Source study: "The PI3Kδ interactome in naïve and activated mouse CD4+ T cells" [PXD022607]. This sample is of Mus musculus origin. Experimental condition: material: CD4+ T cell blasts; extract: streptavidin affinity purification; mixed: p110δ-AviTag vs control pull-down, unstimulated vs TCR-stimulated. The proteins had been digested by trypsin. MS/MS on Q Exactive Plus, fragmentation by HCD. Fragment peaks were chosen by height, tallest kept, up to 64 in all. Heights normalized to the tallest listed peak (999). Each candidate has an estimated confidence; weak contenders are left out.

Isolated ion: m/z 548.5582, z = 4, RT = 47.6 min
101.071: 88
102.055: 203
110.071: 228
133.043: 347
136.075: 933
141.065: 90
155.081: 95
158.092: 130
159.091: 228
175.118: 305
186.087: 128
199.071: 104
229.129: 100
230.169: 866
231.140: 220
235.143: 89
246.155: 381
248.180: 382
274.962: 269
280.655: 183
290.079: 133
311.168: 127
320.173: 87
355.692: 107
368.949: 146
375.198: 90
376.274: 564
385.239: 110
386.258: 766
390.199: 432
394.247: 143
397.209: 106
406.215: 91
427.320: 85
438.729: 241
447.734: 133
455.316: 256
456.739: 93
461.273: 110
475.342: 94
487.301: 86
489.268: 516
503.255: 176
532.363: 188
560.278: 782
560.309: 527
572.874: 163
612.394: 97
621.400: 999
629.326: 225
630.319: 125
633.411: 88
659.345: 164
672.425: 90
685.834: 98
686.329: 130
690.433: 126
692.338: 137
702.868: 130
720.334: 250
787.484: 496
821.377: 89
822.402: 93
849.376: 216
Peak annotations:
376.274: y1+
475.342: y2+
532.363: y3+
633.411: y4+
690.433: y5+
787.484: y6+
394.247: y6++
572.874: y7++
621.400: y8++
390.199: b1+
489.268: b2+
560.309: b3+
720.334: b4+
849.376: b5+
702.868: b8++
672.425: y5-H2O+
385.239: y6-H2O++
612.394: y8-H2O++
461.273: a2+
692.338: a4+
821.377: a5+
102.055: imm E
133.043: imm C(cam)
230.169: cleaved tag
Interpretation: [TMT6plex]-C[Carbamidomethyl]VAC[Carbamidomethyl]ETPK[TMT6plex]PGTGVK[TMT6plex] - secure
Modified residues: a TMT 6/10/11-plex tag on the N-terminus, carbamidomethylation on C1, carbamidomethylation on C4, a TMT 6/10/11-plex tag on K8 and a TMT 6/10/11-plex tag on K14
Formula: C86[13C]12H166N21[15N]3O27S2
Mass error: -3.3 ppm
Cleavages seen: 13 of 13
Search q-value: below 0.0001
Source protein: Nuclear pore complex protein Nup153 (Nup153, E9Q3G8)
Position in protein: 737-750
Precursor neutral mass: 2190.204 Da
Residues whose order the peaks leave open: none